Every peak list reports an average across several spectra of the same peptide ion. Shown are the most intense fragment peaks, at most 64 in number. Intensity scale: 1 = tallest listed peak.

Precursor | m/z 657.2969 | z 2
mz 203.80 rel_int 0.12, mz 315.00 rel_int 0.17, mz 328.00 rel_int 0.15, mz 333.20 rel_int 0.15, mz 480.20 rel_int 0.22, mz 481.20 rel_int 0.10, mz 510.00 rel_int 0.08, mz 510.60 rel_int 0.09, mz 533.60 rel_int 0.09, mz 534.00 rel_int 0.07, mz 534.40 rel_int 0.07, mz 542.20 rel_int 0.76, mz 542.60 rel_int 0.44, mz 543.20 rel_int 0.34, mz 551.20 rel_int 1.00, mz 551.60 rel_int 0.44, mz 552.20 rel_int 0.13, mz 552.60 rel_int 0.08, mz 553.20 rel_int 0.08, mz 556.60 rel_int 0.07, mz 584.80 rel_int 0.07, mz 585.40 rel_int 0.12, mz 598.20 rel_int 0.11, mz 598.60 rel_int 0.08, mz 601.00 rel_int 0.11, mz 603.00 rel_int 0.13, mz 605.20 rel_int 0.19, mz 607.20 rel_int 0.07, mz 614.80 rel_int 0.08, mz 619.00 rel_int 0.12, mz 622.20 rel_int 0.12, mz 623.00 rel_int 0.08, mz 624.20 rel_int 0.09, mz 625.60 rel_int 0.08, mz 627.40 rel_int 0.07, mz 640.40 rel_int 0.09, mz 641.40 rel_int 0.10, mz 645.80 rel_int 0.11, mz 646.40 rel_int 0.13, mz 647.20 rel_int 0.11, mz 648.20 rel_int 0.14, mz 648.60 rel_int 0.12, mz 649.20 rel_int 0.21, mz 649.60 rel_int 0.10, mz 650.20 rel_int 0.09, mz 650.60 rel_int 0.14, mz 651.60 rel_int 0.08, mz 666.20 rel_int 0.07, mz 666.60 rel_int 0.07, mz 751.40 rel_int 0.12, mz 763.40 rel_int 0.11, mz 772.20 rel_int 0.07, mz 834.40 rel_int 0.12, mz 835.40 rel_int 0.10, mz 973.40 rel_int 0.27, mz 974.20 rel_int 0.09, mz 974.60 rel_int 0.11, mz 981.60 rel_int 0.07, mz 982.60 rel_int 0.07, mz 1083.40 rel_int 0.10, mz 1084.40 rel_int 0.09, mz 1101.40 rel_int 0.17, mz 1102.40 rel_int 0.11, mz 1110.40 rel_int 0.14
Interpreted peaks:
y3+ +EGK 333.20
y4+ +F 480.20
y5+ +A 551.20
y6+ +D 666.20
y8+ +C[Carbamidomethyl]M[Oxidation] 973.40
y9+ +Q 1101.40
y10++ +V 601.00
b6+ 763.40
b7+ +A 834.40
b8+ +F 981.60
b9+ +E 1110.40
y9-H2O+ 1083.40
y9-H2O++ 542.20
y9+ isotope 1102.40
Rank 1: LVQC[Carbamidomethyl]M[Oxidation]DAFEGK
Conf.: near certain
Mods: carbamidomethylation on C4 and oxidation on M5
Chemical formula: C55H88N14O19S2
Monoisotopic mass: 1312.5792 Da
Intensity explained: 36%
Backbone bonds with an ion: 8 of 10
Residues whose order the peaks leave open: C4-M5, G10-K11

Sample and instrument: The sample derives from Danio rerio. For these spectra the fragmentation method was CID. MS2 resolution: low (0.5 m/z tolerance).